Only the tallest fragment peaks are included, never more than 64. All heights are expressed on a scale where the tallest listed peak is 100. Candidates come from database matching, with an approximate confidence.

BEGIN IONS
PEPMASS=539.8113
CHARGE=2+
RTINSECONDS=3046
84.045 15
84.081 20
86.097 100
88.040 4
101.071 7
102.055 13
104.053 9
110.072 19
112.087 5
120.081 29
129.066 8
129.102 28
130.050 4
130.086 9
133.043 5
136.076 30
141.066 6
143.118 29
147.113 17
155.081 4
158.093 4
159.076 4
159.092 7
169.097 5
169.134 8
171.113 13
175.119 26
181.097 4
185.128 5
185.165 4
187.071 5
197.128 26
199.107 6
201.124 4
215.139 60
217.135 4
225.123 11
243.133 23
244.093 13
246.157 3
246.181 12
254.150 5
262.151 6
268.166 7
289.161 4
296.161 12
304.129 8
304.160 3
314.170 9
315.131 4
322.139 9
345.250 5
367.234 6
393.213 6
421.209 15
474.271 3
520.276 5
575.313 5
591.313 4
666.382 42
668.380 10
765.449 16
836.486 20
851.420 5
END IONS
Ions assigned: imm(E-H2O) = 84.045, imm(K-NH3) = 84.081, imm(L/I) = 86.097, a1 = 102.055, y1-H2O = 129.102, y1-NH3 = 130.086, imm(Y) = 136.076, int(GT-H2O) = 141.066, int(AV-CO) = 143.118, y1 = 147.113, int(GT) = 159.076, int(AV) = 171.113, int(LA) = 185.128, a2 = 215.139, b2-H2O = 225.123, b2 = 243.133, y2 = 246.181, b3-H2O = 296.161, int(GTY-H2O) = 304.129, b3 = 314.170, int(GTY) = 322.139, y3 = 345.250, int(VGTY) = 421.209, y6 = 666.382, y7 = 765.449, y8 = 836.486
Ranked matches:
1) ELAVGTYVVK (prob. 99%)
Chemical formula: C50H83N11O15 | Share of listed intensity explained: 65% | Bonds covered: 6 of 9 | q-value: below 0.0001 | Protein: Ribonuclease R (rnr, Q1D4N8) | Position in protein: 233-242 | Observed mass: 1077.608 Da | Order taken from the database: E1-L2, G5-Y7

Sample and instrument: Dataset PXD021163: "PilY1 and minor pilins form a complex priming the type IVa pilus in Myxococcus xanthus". The sample was sourced from Myxococcus xanthus DK 1622. The proteins had been digested by trypsin. The experiment used Q Exactive as its mass spectrometer.